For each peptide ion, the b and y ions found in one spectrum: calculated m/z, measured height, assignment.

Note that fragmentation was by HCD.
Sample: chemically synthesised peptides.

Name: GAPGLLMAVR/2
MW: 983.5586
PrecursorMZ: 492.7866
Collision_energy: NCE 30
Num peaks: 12
129.066 30 b2
175.119 40 y1
274.187 20 y2
283.140 20 b4
345.224 70 y3
396.224 30 b5
428.757 999 y8(2+)
476.265 240 y4
589.349 310 y5
702.433 140 y6
759.455 340 y7
856.507 110 y8

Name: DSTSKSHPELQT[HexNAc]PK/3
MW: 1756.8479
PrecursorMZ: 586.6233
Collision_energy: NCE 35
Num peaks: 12
147.113 150 y1
203.066 70 b2
244.166 999 y2
391.146 30 b4
485.217 60 b9(2+)
605.789 50 b11(2+)
606.273 160 b6
743.332 330 b7
778.402 749 y12(2+)
969.427 70 b9
1082.511 80 b10
1210.570 110 b11

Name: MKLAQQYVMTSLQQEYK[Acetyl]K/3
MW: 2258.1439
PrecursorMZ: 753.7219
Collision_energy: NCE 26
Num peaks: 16
147.113 470 y1
317.218 260 y2
480.282 180 y3
481.760 240 b8(2+)
572.323 130 b5
609.324 440 y4
700.381 160 b6
737.383 529 y5
865.441 999 y6
962.513 519 b8
978.525 260 y7
1065.557 500 y8
1093.553 450 b9
1166.605 629 y9
1194.601 200 b10
1297.646 270 y10

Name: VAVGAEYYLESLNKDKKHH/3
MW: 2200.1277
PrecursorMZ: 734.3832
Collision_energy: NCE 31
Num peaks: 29
156.077 670 y1
171.113 974 b2
270.181 101 b3
293.136 253 y2
327.203 51 b4
398.240 25 b5
421.231 89 y3
453.749 25 y7(2+)
549.326 164 y4
553.807 51 y9(2+)
618.328 63 y10(2+)
664.353 63 y5
674.870 190 y11(2+)
690.346 25 b7
756.402 202 y12(2+)
769.398 38 b14(2+)
792.448 38 y6
837.934 303 y13(2+)
902.455 266 y14(2+)
906.490 76 y7
937.973 215 y15(2+)
966.493 999 b9
1016.018 480 y17(2+)
1019.574 51 y8
1051.537 202 y18(2+)
1106.607 126 y9
1235.649 89 y10
1348.733 63 y11
1511.797 76 y12

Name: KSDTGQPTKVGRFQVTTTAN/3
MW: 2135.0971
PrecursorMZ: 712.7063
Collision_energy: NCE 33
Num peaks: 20
133.061 999 y1
204.098 303 y2
216.134 61 b2
305.146 91 y3
331.161 136 b3
406.193 30 y4
432.209 45 b4
489.230 15 b5
507.241 30 y5
521.780 45 b10(2+)
617.289 257 b6
628.341 30 b12(2+)
701.875 45 b13(2+)
765.905 121 b14(2+)
815.439 151 b15(2+)
865.963 106 b16(2+)
903.479 91 y17(2+)
916.487 76 b17(2+)
943.484 30 b9
967.010 76 b18(2+)

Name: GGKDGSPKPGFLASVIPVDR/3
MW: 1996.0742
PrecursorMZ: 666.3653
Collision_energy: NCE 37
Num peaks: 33
115.050 20 b2
175.119 400 y1
243.145 50 b3
243.637 110 y4(2+)
290.146 40 y2
300.179 20 y5(2+)
358.172 180 b4
389.214 50 y3
415.194 20 b5
486.267 999 y4
502.226 190 b6
514.762 20 b11(2+)
571.304 40 b12(2+)
599.351 350 y5
606.822 20 b13(2+)
635.861 40 y12(2+)
650.338 40 b14(2+)
698.420 190 y6
727.373 80 b8
748.435 30 y14(2+)
785.452 490 y7
820.462 20 y16(2+)
856.489 480 y8
877.975 30 y17(2+)
881.448 20 b10
969.573 140 y9
1028.516 40 b11
1116.641 30 y10
1141.600 20 b12
1173.663 70 y11
1212.637 10 b13
1270.715 290 y12
1299.669 20 b14

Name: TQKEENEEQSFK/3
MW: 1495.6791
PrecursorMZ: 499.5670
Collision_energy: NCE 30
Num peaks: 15
147.113 539 y1
230.114 440 b2
294.181 370 y2
381.213 619 y3
487.251 140 b4
509.272 599 y4
616.294 310 b5
634.294 999 y10(2+)
638.314 979 y5
698.323 140 y11(2+)
730.337 140 b6
767.357 569 y6
881.400 200 y7
1010.443 150 y8
1139.485 190 y9

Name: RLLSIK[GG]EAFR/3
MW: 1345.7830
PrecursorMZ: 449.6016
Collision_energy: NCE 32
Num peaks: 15
175.119 150 y1
270.192 50 b2
322.187 120 y2
382.706 70 y5(2+)
383.277 130 b3
393.224 440 y3
413.269 20 b6(2+)
439.248 20 y6(2+)
470.309 480 b4
522.267 999 y4
583.393 410 b5
764.405 260 y5
825.531 10 b6
877.489 20 y6
964.521 10 y7

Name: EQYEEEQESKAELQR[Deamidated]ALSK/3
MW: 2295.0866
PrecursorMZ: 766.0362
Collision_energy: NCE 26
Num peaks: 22
147.113 70 y1
234.145 250 y2
258.108 350 b2
347.229 100 y3
352.208 20 y6(2+)
408.751 60 y7(2+)
418.266 160 y4
421.172 20 b3
473.272 20 y8(2+)
572.838 70 y10(2+)
575.351 100 y5
616.354 150 y11(2+)
680.875 170 y12(2+)
703.410 140 y6
744.904 320 y13(2+)
809.426 420 y14(2+)
816.494 150 y7
873.947 729 y15(2+)
938.468 589 y16(2+)
945.536 70 y8
1016.573 90 y9
1020.000 999 y17(2+)

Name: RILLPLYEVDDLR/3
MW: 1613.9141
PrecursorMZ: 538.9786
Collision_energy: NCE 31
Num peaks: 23
175.119 60 y1
248.684 20 b4(2+)
270.192 10 b2
288.203 470 y2
297.210 160 b5(2+)
309.166 10 y5(2+)
353.752 10 b6(2+)
383.277 70 b3
403.230 110 y3
435.284 30 b7(2+)
455.219 30 y7(2+)
496.361 939 b4
518.257 330 y4
560.288 20 y9(2+)
593.413 20 b5
617.325 559 y5
706.497 999 b6
746.368 529 y6
869.561 200 b7
909.431 470 y7
998.603 140 b8
1022.515 50 y8
1119.568 10 y9

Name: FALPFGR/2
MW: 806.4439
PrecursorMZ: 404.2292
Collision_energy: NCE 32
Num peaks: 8
175.119 110 y1
219.113 350 b2
232.140 60 y2
238.634 150 y4(2+)
379.209 140 y3
476.262 999 y4
589.346 220 y5
660.383 170 y6

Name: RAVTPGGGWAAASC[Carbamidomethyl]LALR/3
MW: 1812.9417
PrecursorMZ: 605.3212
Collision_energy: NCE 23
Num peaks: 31
175.119 110 y1
288.203 230 y2
327.214 30 b3
348.693 40 b8(2+)
359.240 160 y3
360.197 80 y6(2+)
395.716 100 y7(2+)
428.262 200 b4
431.234 140 y8(2+)
441.733 529 b9(2+)
466.753 170 y9(2+)
472.324 110 y4
477.251 999 b10(2+)
512.770 769 b11(2+)
548.288 390 b12(2+)
632.355 290 y5
639.357 50 b7
693.851 40 y14(2+)
696.379 669 b8
719.387 799 y6
728.362 60 b15(2+)
763.880 170 b16(2+)
790.424 849 y7
793.909 50 y16(2+)
820.422 40 b17(2+)
861.461 949 y8
882.458 390 b9
932.498 410 y9
953.495 220 b10
1024.532 90 b11
1182.601 30 b13

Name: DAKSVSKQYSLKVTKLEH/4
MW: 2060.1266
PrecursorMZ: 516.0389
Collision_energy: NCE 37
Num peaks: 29
156.077 999 y1
187.071 70 b2
263.653 10 y4(2+)
285.119 130 y2
314.177 40 y5(2+)
315.166 40 b3
363.711 40 y6(2+)
398.203 150 y3
402.198 90 b4
422.730 20 b8(2+)
427.758 90 y7(2+)
501.267 80 b5
520.963 20 y13(3+)
526.298 120 y4
527.816 100 y9(2+)
582.996 80 y15(3+)
588.299 60 b6
609.348 190 y10(2+)
625.695 20 y16(3+)
627.346 240 y5
668.367 30 b12(2+)
673.377 60 y11(2+)
716.394 70 b7
726.414 180 y6
737.425 30 y12(2+)
780.941 60 y13(2+)
854.509 70 y7
967.594 20 y8
1054.625 20 y9

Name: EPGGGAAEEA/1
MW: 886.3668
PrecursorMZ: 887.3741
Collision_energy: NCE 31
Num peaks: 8
219.098 333 y2
348.140 222 y3
398.167 222 b5
469.204 555 b6
540.241 999 b7
669.284 666 b8
758.332 666 y9
798.326 333 b9